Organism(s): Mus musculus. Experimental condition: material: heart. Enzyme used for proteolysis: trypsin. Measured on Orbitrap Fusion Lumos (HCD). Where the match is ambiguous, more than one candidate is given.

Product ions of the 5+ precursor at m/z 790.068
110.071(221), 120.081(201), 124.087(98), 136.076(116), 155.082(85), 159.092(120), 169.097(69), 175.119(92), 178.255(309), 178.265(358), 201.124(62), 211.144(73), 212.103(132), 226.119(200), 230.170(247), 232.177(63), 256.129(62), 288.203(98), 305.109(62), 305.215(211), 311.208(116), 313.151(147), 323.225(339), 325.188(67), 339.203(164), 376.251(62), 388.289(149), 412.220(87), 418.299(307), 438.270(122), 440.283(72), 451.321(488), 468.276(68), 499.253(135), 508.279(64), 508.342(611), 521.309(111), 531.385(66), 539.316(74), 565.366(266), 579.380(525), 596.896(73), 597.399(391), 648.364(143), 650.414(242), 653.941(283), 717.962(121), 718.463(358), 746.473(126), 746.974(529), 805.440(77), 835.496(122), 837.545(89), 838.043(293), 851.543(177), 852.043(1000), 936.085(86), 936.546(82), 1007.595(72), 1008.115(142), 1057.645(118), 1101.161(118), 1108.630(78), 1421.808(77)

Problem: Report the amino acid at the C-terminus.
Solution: Lysine, written K.

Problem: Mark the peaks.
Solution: [(451.321, "y1"), (508.342, "y2"), (579.380, "y3"), (650.414, "y4"), (835.496, "y6"), (936.546, "y7"), (1108.630, "y9"), (418.299, "b1"), (565.366, "b2"), (597.399, "b5++"), (653.941, "b6++"), (718.463, "b7++"), (746.974, "b8++"), (852.043, "b10++"), (936.085, "b12++"), (1008.115, "b14++"), (1057.645, "b15++"), (1101.161, "b16++"), (155.082, "internal-GP"), (169.097, "internal-PA"), (201.124, "internal-VT"), (211.144, "internal-PL"), (226.119, "internal-PGA"), (256.129, "internal-PAS"), (313.151, "internal-PASG"), (339.203, "internal-PGAI"), (412.220, "internal-PASGV"), (438.270, "internal-PGAIV"), (499.253, "internal-PASGVS"), (539.316, "internal-PGAIVT"), (120.081, "immonium F"), (305.215, "cleaved tag")]

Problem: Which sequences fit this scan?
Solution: [TMTpro]-LFPVK[TMTpro]LEGPLPASGVSPGAIVTVTATGQAAGK[TMTpro] (secure)